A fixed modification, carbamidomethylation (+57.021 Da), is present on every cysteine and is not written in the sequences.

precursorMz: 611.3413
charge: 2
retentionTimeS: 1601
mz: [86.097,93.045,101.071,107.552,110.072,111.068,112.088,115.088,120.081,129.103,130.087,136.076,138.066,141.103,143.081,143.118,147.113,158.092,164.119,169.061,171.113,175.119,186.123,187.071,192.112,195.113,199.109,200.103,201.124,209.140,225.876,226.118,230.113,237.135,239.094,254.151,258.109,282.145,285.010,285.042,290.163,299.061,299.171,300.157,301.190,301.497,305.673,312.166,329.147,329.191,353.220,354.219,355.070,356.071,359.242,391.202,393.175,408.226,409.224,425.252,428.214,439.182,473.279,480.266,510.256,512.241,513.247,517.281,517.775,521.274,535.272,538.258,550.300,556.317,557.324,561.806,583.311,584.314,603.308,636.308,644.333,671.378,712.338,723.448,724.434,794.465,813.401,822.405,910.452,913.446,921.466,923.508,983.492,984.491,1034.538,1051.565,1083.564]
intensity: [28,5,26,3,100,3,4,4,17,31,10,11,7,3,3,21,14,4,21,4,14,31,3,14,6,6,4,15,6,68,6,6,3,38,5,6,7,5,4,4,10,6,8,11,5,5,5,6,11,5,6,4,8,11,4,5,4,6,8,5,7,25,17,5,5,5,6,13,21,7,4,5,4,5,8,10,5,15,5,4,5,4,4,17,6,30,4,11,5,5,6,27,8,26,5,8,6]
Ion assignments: y1 +R 175.119; y3 +AL 359.242; y4 +N 473.279; y5++ +H 305.673; y7 +AL 794.465; y8 +E 923.508; y9 +Q 1051.565; y10++ +A 561.806; b2 +VA 171.113; b3 +Q 299.171; b4 +E 428.214; y1-NH3 158.092; y9-NH3 1034.538; y9-H2O++ 517.281; y9-NH3++ 517.775; b3-NH3 282.145; a2 143.118; internal-AQE 329.147; immonium L/I 86.097; immonium Q 101.071; immonium H 110.072; immonium R-NH3 112.088
Proposed peptide: VAQEALHNALR
Certainty: very strong
Other candidates: n/a
Modified residues: none
Share of listed intensity explained: 38%
Bond coverage: 8 of 10
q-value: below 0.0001
Species: Streptomyces peucetius
Observed mass: 1220.668 Da

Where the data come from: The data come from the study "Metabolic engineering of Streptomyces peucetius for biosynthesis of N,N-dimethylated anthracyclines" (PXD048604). The material is from Streptomyces peucetius subsp. caesius. Proteins were cut into peptides with trypsin. The instrument was Q Exactive HF, and the fragmentation method was HCD.